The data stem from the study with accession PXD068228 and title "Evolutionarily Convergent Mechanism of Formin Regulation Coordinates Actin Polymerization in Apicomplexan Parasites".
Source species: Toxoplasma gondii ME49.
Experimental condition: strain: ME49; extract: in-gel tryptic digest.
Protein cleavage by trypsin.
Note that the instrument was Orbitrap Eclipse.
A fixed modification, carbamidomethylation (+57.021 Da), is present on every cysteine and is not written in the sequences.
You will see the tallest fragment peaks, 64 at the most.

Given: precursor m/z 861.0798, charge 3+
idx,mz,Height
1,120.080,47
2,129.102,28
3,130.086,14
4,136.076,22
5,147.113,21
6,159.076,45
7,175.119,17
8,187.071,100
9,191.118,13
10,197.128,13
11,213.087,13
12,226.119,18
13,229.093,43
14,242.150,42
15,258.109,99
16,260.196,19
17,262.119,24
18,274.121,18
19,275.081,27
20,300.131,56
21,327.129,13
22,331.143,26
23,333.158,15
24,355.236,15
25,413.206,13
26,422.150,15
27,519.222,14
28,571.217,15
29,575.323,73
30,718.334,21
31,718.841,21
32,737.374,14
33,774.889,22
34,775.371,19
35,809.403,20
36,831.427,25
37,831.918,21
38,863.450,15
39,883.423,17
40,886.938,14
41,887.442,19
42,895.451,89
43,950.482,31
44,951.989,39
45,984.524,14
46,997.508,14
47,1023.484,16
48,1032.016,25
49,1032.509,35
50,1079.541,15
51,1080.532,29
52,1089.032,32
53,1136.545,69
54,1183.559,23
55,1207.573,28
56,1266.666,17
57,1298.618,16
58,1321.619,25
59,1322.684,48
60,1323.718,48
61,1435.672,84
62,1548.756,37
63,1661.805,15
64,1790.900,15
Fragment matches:
120.080: imm F
129.102: y1-H2O
130.086: y1-NH3
147.113: y1
159.076: a2
187.071: b2
229.093: int NN
242.150: int LGA
258.109: b3
260.196: y2
262.119: int FN
274.121: int CL
275.081: int NC
300.131: int NNA
331.143: int CLG
333.158: int AFN
355.236: int LGAL
422.150: int FNC
519.222: b5
575.323: y5
718.334: y13++
718.841: y13++ isotope
774.889: y14++
831.427: y15++
863.450: y7
886.938: y17-NH3++
887.442: y17-NH3++ isotope
895.451: y17++
950.482: y8
951.989: y18++
1023.484: y19-NH3++
1032.016: y19++
1032.509: y19++ isotope
1079.541: y9
1080.532: y20-NH3++
1089.032: y20++
1136.545: y10
1207.573: y11
1321.619: y12
1435.672: y13
1548.756: y14
1661.805: y15
Assignment: DAAFNCLGALINNAGESCKPSMLK (99%)
Calculated mass: 2580.2135 Da
Matched intensity: 77%
Backbone bonds with an ion: 18 of 23
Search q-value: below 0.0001
Protein match: HEAT repeat-containing protein (TGME49_295040, A0A125YVL8)
Protein positions: 582-605
Protein's organism: Toxoplasma gondii
Precursor neutral mass: 2580.218 Da
Stretches of unproven order: D1-A2, G8-A9, C18-K19, P20-M22